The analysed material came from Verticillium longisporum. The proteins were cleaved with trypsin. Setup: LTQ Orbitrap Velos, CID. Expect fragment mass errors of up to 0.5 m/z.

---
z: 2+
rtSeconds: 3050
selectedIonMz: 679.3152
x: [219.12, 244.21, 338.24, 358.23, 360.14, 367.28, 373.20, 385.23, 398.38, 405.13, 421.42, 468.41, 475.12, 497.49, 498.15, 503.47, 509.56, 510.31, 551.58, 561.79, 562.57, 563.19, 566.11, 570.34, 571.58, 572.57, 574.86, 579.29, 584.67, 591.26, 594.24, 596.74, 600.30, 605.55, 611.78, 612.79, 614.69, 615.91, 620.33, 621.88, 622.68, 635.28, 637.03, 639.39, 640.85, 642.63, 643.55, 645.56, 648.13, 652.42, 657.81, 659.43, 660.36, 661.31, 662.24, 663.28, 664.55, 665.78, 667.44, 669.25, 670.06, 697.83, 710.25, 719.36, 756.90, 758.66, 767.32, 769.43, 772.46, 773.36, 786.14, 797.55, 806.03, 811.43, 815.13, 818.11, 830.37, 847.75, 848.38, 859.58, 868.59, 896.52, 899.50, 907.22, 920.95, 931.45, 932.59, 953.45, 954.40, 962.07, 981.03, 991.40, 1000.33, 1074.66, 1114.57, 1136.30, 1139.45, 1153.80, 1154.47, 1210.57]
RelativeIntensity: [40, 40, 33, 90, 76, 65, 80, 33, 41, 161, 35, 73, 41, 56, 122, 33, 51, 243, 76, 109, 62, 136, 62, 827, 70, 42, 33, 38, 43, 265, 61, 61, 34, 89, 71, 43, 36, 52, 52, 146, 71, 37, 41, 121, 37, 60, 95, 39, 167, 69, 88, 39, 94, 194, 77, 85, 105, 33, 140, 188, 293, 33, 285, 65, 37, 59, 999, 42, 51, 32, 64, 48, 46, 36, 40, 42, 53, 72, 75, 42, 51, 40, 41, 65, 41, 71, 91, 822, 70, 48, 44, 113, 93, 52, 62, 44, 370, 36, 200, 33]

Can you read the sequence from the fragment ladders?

The precursor's neutral mass is 1356.616 Da, given m/z 679.3152 and charge 2+.

y ladder from the C-terminus, baseline water + proton = 19.018:
y(n) 367.28: +348.26 = residues left unassigned
y(n) 510.31: +143.03 = residues left unassigned
y(n) 639.39: +129.08 = E
y(n) 710.25: +70.86 = A
y(n) 767.32: +57.07 = G
y(n) 953.45: +186.13 = W
y(n) 1139.45: +186.00 = W
y(n) 1210.57: +71.12 = A
Spacing between the final y ion and MH+: 147.05 = F

Stepping through the b ions from the N-terminus, beginning from a proton (1.007):
b2 219.12: +218.11 = tentatively A + F, or A + M(+15.99), or M + S, order unknown
b3 405.13: +186.01 = W
b4 591.26: +186.13 = W
b5 648.13: +56.87 = G
b6 719.36: +71.23 = A
b7 848.38: +129.02 = E
b(n) 991.40: +143.02 = residues left unassigned
b(n) 1154.47: +163.07 = Y
What is left from the last b ion to MH+ less water: 185.14 = tentatively A + N, or G + K/Q, order unknown

The steps fix FAWWGAE{143.02}Y{185.14}, where a mass stands for residues that they leave open.

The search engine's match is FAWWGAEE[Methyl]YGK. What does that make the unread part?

E[Methyl] accounts for the 143.02 gap (calc. 143.058).
GK accounts for the 185.14 gap (calc. 185.116).
Its calculated mass is 1356.614 Da, and the precursor gives 1356.616.

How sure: 90%
Fragment annotation: 767.32 -> y7, 570.34 -> y9²⁺, 953.45 -> y8, 1139.45 -> y9, 710.25 -> y6, 591.26 -> b4, 510.31 -> y4, 1154.47 -> b9, 648.13 -> b5, 405.13 -> b3, 563.19 -> a4, 639.39 -> y5, 991.40 -> b8, 848.38 -> b7, 954.40 -> y8 isotope, 367.28 -> y3, 719.36 -> b6, 830.37 -> b7-H2O, 219.12 -> b2, 1210.57 -> y10